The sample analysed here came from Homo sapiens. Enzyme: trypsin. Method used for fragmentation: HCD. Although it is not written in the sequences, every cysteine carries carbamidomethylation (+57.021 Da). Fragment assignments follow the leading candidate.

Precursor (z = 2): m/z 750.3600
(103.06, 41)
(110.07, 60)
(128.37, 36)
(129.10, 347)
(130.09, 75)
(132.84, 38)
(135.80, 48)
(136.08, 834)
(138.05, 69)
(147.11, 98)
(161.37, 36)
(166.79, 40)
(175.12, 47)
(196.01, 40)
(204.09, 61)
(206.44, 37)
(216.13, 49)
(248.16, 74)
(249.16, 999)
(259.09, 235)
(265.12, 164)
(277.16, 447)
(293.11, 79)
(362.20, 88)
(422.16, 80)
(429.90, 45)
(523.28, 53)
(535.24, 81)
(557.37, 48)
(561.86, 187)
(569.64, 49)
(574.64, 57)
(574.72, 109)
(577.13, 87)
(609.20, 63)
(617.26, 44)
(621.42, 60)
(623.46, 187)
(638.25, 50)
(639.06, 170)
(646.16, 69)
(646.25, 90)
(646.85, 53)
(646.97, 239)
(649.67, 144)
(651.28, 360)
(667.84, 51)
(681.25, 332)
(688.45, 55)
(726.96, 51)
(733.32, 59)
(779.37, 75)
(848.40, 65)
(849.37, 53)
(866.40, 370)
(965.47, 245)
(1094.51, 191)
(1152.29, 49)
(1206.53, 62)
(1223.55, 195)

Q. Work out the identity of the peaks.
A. 147.11 -> y1 +K | 248.16 -> y2 +T | 362.20 -> y3 +N | 651.28 -> y5 +CE | 779.37 -> y6 +K | 866.40 -> y7 +S | 965.47 -> y8 +V | 1094.51 -> y9 +E | 1223.55 -> y10 +E | 277.16 -> b2 +LY | 535.24 -> b4 +EE | 129.10 -> y1-18 | 130.09 -> y1-17 | 848.40 -> y7-18 | 849.37 -> y7-17 | 1206.53 -> y10-17 | 249.16 -> a2 | 216.13 -> int SK | 259.09 -> int EE | 265.12 -> int YE-28 | 293.11 -> int YE | 422.16 -> int YEE | 136.08 -> immonium Y

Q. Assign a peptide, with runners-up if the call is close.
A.
1. LYEEVSKCENTK (prob. 0.90)

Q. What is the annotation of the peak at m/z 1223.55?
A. The identity of the m/z 1223.55 peak is y10: the last 10 residues (EEVSKCENTK), charge 1+.